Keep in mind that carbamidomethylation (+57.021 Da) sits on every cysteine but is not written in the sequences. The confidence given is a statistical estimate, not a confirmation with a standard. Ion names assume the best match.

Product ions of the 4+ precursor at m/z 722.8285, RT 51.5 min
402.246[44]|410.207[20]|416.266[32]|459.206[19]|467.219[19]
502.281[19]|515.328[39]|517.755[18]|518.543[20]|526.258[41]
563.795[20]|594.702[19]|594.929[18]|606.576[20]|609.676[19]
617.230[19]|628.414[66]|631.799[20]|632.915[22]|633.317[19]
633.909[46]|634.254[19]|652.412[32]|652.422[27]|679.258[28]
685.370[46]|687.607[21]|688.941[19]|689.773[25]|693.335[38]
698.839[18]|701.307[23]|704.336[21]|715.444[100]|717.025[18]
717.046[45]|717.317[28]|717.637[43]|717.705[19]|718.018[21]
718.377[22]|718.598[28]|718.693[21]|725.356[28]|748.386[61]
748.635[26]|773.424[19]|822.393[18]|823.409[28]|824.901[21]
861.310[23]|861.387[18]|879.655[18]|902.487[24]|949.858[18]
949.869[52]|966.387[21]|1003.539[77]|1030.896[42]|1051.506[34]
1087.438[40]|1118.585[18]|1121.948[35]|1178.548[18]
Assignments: y3 at 402.246, y4 at 515.328, y5 at 628.414, y6 at 715.444, b16++ at 1030.896, b17++ at 1087.438, b18-H2O++ at 1121.948
Hits:
  CCTKPESERM(ox)PCTEDYLSLILNR	speculative
  CCTKP(ox)ESERMPCTEDYLSLILNR	speculative
  CCTKPESERMP(ox)CTEDYLSLILNR	speculative

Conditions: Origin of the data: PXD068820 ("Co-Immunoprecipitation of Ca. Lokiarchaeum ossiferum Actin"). In terms of species, the sample is from Candidatus Lokiarchaeum ossiferum. Sample conditions: material: formaldehyde-crosslinked cell lysate; treatment: IgG beads (control); extract: immunoprecipitation, on-bead digest. Protein cleavage by trypsin. The peptides were measured on timsTOF HT.